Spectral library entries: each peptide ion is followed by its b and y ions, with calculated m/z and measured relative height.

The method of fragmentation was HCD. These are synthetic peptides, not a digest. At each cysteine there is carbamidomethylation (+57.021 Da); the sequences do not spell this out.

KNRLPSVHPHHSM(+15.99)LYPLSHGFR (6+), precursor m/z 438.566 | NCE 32
175.119: 52.0 y1
258.638: 24.0 y4++
271.817: 8.0 y7+++
302.154: 22.0 y5++
322.187: 8.0 y2
358.696: 12.0 y6++
379.209: 52.0 y3
407.222: 100.0 y7++
435.243: 20.0 b11+++
464.253: 29.0 b12+++
466.775: 27.0 b8++
488.754: 11.0 y8++
513.265: 31.0 b13+++
516.268: 29.0 y4
545.296: 7.0 y9++
550.960: 6.0 b14+++
583.831: 19.0 b10++
603.300: 83.0 y5
652.360: 6.0 b11++
695.876: 4.0 b12++
716.384: 31.0 y6
743.378: 5.0 y19+++
769.394: 5.0 b13++
795.484: 5.0 b7
813.437: 21.0 y7

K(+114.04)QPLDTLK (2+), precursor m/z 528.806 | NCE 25
147.113: 5.0 y1
260.197: 1.0 y2
361.245: 7.0 y3
371.204: 38.0 b2
476.271: 4.0 y4
581.341: 2.0 b4
589.356: 1.0 y5
686.408: 100.0 y6
696.367: 5.0 b5
797.415: 4.0 b6
814.467: 3.0 y7
910.499: 4.0 b7

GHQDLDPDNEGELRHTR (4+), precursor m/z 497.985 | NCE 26
175.119: 1.0 y1
195.088: 6.0 b2
276.132: 3.0 b5++
323.146: 4.0 b3
333.646: 7.0 b6++
341.709: 6.0 y5++
382.172: 2.0 b7++
434.741: 19.0 y7++
438.173: 21.0 b4
441.885: 100.0 y11+++
480.227: 3.0 y12+++
499.262: 11.0 y8++
551.257: 22.0 b5
556.284: 47.0 y9++
613.797: 33.0 y10++
662.324: 97.0 y11++
666.284: 52.0 b6
719.837: 6.0 y12++
878.364: 2.0 b8

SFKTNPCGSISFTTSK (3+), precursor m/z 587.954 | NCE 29
147.113: 15.0 y1
234.145: 10.0 y2
235.108: 16.0 b2
335.193: 12.0 y3
338.177: 15.0 b6++
363.203: 3.0 b3
436.240: 14.0 y4
446.703: 2.0 b8++
464.250: 6.0 b4
490.219: 6.0 b9++
578.293: 56.0 b5
583.309: 22.0 y5
592.784: 44.0 y11++
670.341: 100.0 y6
675.346: 8.0 b6
764.377: 30.0 y14++
783.425: 29.0 y7
835.377: 5.0 b7
837.911: 3.0 y15++
870.457: 20.0 y8
892.398: 5.0 b8
927.478: 74.0 y9
979.430: 8.0 b9
1087.509: 10.0 y10
1184.562: 5.0 y11